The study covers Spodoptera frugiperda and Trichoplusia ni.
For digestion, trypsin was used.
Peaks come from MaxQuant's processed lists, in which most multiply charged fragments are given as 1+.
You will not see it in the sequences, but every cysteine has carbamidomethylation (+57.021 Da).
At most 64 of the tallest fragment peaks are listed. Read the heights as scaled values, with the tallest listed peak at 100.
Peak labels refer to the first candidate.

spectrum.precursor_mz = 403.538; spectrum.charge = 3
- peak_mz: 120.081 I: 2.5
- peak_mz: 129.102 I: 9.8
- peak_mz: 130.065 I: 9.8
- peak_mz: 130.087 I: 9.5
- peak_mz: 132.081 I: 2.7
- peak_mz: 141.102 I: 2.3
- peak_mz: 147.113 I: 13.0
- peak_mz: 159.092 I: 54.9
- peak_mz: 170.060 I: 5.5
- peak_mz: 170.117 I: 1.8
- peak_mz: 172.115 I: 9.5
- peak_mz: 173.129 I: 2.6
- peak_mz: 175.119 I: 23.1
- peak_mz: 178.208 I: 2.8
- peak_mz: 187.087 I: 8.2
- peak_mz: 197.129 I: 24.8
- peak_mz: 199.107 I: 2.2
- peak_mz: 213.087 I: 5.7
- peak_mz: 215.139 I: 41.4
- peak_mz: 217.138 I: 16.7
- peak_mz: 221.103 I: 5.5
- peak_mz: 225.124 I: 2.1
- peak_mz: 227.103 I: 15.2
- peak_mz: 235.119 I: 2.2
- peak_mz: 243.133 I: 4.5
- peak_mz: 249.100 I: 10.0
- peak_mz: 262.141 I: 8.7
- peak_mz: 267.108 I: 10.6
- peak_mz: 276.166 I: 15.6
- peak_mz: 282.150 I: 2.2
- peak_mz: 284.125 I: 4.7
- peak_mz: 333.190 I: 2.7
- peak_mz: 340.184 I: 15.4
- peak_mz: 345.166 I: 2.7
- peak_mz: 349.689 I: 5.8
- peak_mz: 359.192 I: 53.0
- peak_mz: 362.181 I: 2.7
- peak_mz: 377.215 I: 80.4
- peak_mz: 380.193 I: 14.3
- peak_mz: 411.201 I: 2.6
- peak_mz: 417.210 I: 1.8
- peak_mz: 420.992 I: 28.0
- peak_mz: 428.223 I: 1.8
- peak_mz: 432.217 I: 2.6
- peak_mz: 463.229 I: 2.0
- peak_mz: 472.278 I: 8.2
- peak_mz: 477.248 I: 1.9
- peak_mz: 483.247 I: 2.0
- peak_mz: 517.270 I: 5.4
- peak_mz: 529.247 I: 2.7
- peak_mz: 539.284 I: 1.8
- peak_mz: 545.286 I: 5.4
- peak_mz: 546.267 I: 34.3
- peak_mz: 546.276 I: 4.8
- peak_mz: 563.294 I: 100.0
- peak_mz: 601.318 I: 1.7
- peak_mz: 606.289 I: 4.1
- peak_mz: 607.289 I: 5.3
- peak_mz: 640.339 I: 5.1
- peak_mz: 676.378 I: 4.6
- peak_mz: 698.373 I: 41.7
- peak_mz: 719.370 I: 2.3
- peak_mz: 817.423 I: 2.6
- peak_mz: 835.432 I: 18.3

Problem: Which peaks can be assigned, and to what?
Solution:
ion	m/z
y3	359.192
y6	698.373
y7	835.432
a2	217.138
int LEH	380.193
y1	147.113
y1-H2O	129.102
y1-NH3	130.087
y2	262.141
y4	472.278
y6 2+	349.689
int LEH-H2O	362.181
y7-H2O	817.423
int LEHP	477.248
y9 2+	539.284
y5	601.318

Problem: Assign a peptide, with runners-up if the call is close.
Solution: MLEHPEIPDK
ID confidence: secure
Other candidates: none found